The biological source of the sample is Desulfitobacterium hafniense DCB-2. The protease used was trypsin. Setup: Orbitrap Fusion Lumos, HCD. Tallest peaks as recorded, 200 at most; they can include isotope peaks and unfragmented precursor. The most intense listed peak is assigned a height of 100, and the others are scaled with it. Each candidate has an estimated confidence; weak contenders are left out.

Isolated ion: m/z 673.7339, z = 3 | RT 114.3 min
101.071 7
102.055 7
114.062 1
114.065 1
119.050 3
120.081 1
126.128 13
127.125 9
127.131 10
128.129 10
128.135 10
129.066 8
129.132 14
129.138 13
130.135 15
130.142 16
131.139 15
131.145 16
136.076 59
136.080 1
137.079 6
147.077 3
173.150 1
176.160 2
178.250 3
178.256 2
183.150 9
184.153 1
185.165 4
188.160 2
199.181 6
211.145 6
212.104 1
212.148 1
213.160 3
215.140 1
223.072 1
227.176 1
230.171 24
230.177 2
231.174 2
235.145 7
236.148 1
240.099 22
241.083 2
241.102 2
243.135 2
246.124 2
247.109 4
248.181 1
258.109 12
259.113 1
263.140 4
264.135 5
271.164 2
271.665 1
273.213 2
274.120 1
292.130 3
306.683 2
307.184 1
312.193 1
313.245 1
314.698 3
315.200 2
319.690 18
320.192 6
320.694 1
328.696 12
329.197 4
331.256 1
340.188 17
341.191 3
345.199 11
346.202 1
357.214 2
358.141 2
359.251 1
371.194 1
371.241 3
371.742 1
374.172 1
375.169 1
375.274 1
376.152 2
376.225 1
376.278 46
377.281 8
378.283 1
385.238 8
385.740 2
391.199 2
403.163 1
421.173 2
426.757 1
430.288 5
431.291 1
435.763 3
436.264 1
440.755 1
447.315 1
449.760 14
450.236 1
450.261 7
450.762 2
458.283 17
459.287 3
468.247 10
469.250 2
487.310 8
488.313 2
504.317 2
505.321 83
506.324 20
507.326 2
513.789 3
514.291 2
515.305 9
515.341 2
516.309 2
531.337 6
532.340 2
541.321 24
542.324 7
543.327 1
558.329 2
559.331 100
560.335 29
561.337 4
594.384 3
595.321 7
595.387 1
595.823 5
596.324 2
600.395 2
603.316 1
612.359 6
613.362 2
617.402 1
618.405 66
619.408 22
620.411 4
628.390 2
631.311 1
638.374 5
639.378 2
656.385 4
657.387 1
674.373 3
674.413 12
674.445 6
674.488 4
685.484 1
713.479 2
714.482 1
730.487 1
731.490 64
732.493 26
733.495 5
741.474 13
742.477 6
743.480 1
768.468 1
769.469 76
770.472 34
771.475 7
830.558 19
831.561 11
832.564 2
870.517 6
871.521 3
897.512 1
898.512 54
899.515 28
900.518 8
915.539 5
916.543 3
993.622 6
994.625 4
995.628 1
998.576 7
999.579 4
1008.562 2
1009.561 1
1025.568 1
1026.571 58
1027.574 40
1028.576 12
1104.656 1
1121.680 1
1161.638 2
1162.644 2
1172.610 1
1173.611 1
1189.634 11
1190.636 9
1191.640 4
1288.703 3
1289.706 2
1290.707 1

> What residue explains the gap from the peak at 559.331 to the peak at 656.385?
Delta = 97.054; match: proline (P) (residue mass 97.053).

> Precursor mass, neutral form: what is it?
Subtract 1.00728 from the m/z and multiply the result by 3: 2018.180 Da.

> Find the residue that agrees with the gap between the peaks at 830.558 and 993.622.
Peak-to-peak difference 163.064; matches tyrosine (Y), residue mass 163.063.

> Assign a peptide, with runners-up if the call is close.
(tmt)-DLTPIEQYVLIEK(tmt) - 99%

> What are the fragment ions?
101.071 (immonium Q); 102.055 (immonium E); 126.128 (reporter); 127.125 (reporter); 127.131 (reporter); 128.129 (reporter); 128.135 (reporter); 129.132 (reporter); 129.138 (reporter); 130.135 (reporter); 130.142 (reporter); 131.139 (reporter); 131.145 (reporter); 136.076 (immonium Y); 137.079 (immonium Y+i); 183.150 (int(PI-CO)); 184.153 (int(PI-CO)+i); 185.165 (int(VL-CO)); 199.181 (int(LI-CO)); 211.145 (int(PI)); 212.148 (int(PI)+i); 213.160 (int(VL)); 215.140 (int(LT)); 227.176 (int(LI)); 230.171 (whole tag); 231.174 (whole tag+i); 235.145 (int(YV-CO)); 236.148 (int(YV-CO)+i); 240.099 (int(EQ-H2O)); 241.102 (int(EQ-H2O)+i); 243.135 (int(IE)); 258.109 (int(EQ)); 259.113 (int(EQ)+i); 263.140 (int(YV)); 264.135 (int(QY-CO)); 292.130 (int(QY)); 312.193 (int(LTP)); 340.188 (int(PIE)); 341.191 (int(PIE)+i); 345.199 (b1); 346.202 (b1+i); 359.251 (y1-NH3); 371.194 (int(IEQ)); 376.225 (int(YVL)); 376.278 (y1); 377.281 (y1+i); 378.283 (y1+2i); 391.199 (int(QYV)); 403.163 (int(EQY-H2O)); 421.173 (int(EQY)); 430.288 (a2); 431.291 (a2+i); 458.283 (b2); 459.287 (b2+i); 468.247 (int(PIEQ)); 469.250 (int(PIEQ)+i); 487.310 (y2-H2O); 488.313 (y2-H2O+i); 505.321 (y2); 506.324 (y2+i); 507.326 (y2+2i); 531.337 (a3); 532.340 (a3+i); 541.321 (b3-H2O); 542.324 (b3-H2O+i); 543.327 (b3-H2O+2i); 559.331 (b3); 560.335 (b3+i); 561.337 (b3+2i); 600.395 (y3-H2O); 618.405 (y3); 619.408 (y3+i); 620.411 (y3+2i); 628.390 (a4); 631.311 (int(PIEQY)); 638.374 (b4-H2O); 639.378 (b4-H2O+i); 656.385 (b4); 657.387 (b4+i); 713.479 (y4-H2O); 714.482 (y4-H2O+i); 731.490 (y4); 732.493 (y4+i); 733.495 (y4+2i); 741.474 (a5); 742.477 (a5+i); 743.480 (a5+2i); 769.469 (b5); 770.472 (b5+i); 771.475 (b5+2i); 830.558 (y5); 831.561 (y5+i); 832.564 (y5+2i); 870.517 (a6); 871.521 (a6+i); 898.512 (b6); 899.515 (b6+i); 900.518 (b6+2i); 993.622 (y6); 994.625 (y6+i); 995.628 (y6+2i); 998.576 (a7); 999.579 (a7+i); 1008.562 (b7-H2O); 1009.561 (b7-H2O+i); 1026.571 (b7); 1027.574 (b7+i); 1028.576 (b7+2i); 1104.656 (y7-NH3); 1121.680 (y7); 1161.638 (a8); 1162.644 (a8+i); 1172.610 (b8-NH3); 1173.611 (b8-NH3+i); 1189.634 (b8); 1190.636 (b8+i); 1191.640 (b8+2i); 1288.703 (b9); 1289.706 (b9+i); 1290.707 (b9+2i)